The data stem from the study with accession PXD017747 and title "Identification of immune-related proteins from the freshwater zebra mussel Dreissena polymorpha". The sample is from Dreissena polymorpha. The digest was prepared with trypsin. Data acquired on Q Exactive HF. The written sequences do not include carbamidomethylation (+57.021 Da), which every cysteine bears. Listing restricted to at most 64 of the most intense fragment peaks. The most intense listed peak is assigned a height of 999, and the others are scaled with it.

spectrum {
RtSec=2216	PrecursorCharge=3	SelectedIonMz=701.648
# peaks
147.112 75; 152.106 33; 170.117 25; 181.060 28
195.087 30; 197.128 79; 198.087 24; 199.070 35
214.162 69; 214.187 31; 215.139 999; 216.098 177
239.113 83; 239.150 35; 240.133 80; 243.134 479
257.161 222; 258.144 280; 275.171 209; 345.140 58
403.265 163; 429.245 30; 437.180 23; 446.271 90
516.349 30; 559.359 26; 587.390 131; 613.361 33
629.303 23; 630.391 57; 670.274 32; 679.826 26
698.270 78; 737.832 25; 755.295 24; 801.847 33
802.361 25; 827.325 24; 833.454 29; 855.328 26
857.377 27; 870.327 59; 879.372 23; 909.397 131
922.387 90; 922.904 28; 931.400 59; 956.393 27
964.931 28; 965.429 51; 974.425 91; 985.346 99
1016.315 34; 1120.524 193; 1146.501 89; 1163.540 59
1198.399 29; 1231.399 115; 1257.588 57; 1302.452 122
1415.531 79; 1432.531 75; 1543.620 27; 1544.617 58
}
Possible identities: unassigned
Measured neutral mass: 2101.922 Da